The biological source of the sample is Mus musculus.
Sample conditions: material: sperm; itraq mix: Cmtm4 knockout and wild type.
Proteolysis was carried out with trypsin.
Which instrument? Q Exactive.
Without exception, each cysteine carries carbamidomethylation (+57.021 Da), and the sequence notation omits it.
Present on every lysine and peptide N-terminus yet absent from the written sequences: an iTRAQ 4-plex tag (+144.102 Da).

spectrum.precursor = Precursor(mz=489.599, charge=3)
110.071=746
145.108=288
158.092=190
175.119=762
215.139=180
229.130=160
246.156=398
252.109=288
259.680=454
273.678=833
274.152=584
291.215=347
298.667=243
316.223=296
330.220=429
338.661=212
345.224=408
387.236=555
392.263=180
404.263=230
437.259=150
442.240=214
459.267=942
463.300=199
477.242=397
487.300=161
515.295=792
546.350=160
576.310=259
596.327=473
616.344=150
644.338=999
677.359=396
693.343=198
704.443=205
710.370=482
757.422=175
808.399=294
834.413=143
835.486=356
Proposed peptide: EIQEINHNVAR
How sure: 0.99
Chemical formula: C59[13C]3H103N20[15N]O20
Calculated monoisotopic mass: 1465.7759 Da
Explained intensity: 62%
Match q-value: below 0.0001
Measured neutral mass: 1465.775 Da
Residues the ladder does not order: none
Marked peaks:
ion	m/z
imm(H)	110.071
whole tag	145.108
y1-NH3+	158.092
y1+	175.119
y2-NH3+	229.130
y2+	246.156
int NH	252.109
b1+	274.152
y5++	298.667
y3+	345.224
b2+	387.236
y4-NH3+	442.240
y4+	459.267
a3+	487.300
b3+	515.295
y5+	596.327
a4+	616.344
b4+	644.338
y6-NH3+	693.343
y6+	710.370
b5+	757.422